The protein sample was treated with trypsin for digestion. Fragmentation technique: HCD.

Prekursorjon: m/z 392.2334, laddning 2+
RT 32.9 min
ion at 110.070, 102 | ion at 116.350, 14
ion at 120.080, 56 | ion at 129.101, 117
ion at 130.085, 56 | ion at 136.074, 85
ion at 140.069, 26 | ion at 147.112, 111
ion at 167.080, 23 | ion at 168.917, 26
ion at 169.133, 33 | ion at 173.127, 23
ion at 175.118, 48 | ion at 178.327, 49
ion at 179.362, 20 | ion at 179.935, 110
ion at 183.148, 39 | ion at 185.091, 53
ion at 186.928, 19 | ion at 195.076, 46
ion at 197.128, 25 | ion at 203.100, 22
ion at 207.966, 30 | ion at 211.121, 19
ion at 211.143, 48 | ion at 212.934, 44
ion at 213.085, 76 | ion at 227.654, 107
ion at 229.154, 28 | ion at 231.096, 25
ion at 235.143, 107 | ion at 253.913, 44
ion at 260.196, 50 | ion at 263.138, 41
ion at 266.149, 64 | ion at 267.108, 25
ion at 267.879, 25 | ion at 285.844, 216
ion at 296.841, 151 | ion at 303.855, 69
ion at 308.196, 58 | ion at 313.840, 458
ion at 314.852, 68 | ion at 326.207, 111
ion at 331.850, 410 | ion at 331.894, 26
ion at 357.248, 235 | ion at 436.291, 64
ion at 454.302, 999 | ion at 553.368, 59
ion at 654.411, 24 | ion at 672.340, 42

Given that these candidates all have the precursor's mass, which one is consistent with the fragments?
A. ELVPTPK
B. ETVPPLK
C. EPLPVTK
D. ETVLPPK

Answer: B

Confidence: 99%
Ions assigned: 129.10 y1-H2O; 130.09 y1-NH3; 147.11 y1; 203.10 a2; 213.09 b2-H2O; 227.65 y4++; 231.10 b2; 260.20 y2; 308.20 PPL internal; 357.25 y3; 436.29 y4-H2O; 454.30 y4; 553.37 y5; 654.41 y6